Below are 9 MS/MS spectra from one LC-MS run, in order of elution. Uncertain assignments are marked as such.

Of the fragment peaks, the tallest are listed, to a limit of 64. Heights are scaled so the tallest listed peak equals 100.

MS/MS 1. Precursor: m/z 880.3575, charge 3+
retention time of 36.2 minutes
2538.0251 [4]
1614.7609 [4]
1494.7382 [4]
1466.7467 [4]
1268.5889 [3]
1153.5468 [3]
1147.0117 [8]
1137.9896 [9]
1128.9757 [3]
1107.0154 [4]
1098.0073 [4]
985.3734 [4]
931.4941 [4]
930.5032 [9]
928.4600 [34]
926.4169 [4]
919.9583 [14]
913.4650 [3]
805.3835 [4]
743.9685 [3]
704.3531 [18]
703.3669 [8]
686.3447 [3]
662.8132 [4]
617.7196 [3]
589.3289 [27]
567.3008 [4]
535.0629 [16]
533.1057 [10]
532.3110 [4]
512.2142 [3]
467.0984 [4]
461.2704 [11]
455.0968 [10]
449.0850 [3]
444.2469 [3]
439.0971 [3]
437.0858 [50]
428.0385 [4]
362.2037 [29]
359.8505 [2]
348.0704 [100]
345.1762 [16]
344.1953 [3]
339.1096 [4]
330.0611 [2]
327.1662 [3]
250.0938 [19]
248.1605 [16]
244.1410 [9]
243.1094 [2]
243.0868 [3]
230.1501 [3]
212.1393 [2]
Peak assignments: none made
Peptide call: no reliable match

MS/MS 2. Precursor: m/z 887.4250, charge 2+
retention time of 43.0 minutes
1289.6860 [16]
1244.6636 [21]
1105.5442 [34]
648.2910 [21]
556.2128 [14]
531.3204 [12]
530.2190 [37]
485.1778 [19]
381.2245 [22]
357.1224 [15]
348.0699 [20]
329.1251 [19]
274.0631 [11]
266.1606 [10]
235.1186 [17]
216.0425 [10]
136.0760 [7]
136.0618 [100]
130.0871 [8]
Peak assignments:
531.3204 → y4
1105.5442 → y9
1289.6860 → y11
357.1224 → b2
485.1778 → b3
556.2128 → b4
130.0871 → y1-NH3
216.0425 → a1
329.1251 → a2
136.0760 → Y immonium
Peptide call: Y(+79.97)IQAITQTEDDRIK
Reliability: probable, 90%

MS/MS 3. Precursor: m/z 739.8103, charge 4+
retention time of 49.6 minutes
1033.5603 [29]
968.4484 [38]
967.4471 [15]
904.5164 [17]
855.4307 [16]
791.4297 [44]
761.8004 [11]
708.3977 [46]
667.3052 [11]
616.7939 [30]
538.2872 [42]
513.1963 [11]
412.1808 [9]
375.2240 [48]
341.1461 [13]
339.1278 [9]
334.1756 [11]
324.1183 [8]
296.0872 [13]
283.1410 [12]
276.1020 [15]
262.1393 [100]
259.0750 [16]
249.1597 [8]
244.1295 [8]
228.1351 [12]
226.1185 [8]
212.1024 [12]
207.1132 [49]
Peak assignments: none made
Peptide call: no peptide assigned

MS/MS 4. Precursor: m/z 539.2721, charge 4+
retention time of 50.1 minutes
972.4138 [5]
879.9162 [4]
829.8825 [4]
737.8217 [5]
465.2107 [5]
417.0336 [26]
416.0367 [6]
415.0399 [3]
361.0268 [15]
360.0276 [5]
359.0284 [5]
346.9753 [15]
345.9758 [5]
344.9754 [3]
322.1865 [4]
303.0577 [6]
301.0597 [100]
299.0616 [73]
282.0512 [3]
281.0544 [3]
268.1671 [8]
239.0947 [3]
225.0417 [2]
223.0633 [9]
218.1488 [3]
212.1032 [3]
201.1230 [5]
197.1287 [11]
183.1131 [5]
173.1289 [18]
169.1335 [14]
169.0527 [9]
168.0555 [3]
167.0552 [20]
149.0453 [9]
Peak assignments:
218.1488 → y2
465.2107 → y4
972.4138 → y9
737.8217 → y13^2
829.8825 → y15^2
201.1230 → b2
183.1131 → b2-H2O
173.1289 → a2
Peptide call: VTVPVAIHLDHGSSFESC(+57.02)AK
Reliability: probable, 90%

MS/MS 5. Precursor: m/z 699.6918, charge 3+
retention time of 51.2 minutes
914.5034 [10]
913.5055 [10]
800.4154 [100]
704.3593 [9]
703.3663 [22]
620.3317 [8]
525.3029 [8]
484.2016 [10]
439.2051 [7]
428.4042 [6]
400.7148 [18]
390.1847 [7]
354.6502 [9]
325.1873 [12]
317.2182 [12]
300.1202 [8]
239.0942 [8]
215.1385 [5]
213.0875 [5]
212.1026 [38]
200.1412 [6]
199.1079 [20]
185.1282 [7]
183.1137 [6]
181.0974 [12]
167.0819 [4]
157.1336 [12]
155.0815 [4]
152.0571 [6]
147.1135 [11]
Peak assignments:
147.1135 → y1
800.4154 → b7
400.7148 → b7^2
913.5055 → b8
914.5034 → b8 13C
Peptide call: IKGQFPEIQINSYMDSVK
Reliability: outside chance, 25%
Alternative assignments: EMQIKKDQMIEHTISHK as its M+1 isotope (outside chance, 10%)
The evidence is split between these peptides.

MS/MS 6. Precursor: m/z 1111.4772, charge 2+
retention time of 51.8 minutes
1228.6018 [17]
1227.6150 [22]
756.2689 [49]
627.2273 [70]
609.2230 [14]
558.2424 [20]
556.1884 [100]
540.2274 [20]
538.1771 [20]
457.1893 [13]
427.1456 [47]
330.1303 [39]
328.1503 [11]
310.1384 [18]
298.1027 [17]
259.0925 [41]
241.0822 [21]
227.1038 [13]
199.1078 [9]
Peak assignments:
1227.6150 → y9
227.1038 → b2
328.1503 → b3
310.1384 → b3-H2O
199.1078 → a2
Peptide call: EPTLT(+79.97)DEERIKT(+79.97)DDMLR
Reliability: outside chance, 25%

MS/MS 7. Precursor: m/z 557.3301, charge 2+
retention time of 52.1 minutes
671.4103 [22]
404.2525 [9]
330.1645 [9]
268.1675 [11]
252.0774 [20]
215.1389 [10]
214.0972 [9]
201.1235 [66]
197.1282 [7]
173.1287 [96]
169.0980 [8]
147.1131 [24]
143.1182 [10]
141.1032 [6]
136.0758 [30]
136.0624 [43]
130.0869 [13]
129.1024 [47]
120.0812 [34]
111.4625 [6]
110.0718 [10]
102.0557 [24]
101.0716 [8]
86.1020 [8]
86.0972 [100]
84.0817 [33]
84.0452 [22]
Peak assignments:
147.1131 → y1
404.2525 → y4
671.4103 → y7
201.1235 → b2
330.1645 → b3
129.1024 → y1-H2O
130.0869 → y1-NH3
173.1287 → a2
141.1032 → int(PA-CO)
169.0980 → int(PA)
268.1675 → int(PAV)
84.0452 → E-H2O immonium
84.0817 → K-NH3 immonium
86.0972 → L/I immonium
102.0557 → E immonium
Peptide call: SLEIPAVVGTK
Reliability: secure, 99%

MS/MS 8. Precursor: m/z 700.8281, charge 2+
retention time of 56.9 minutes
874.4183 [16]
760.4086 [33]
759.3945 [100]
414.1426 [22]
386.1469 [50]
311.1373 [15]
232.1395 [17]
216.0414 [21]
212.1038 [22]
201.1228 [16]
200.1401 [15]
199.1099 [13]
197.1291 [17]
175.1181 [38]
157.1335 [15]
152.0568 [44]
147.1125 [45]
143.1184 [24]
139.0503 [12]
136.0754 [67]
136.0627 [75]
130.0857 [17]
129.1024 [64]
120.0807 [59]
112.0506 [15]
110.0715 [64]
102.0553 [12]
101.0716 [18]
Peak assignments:
175.1181 → y1
232.1395 → y2
759.3945 → y7
874.4183 → y8
414.1426 → b3
216.0414 → a1
386.1469 → a3
102.0553 → E immonium
136.0754 → Y immonium
Peptide call: Y(+79.97)GIIDPLTSEGR
Reliability: uncertain, 45%

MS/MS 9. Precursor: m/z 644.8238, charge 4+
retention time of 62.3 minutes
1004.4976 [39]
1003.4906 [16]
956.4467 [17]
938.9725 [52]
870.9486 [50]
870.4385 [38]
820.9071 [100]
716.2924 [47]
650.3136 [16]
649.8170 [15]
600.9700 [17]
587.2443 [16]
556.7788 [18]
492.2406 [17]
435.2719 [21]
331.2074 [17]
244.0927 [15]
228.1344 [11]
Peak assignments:
331.2074 → y3
956.4467 → y8
556.7788 → y9^2
649.8170 → y11^2
820.9071 → y14^2
870.4385 → y15^2
938.9725 → y16^2
1003.4906 → y17^2
228.1344 → b2
244.0927 → int(NE)
650.3136 → y11^2 13C
Peptide call: LNETIEHVTQLADRYEFGEVGR
Reliability: probable, 90%

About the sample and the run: Sample origin: Bacillus subtilis. Sample conditions: extract: phosphopeptide enrichment. Digestion protease: trypsin. MS/MS acquired on TripleTOF 5600.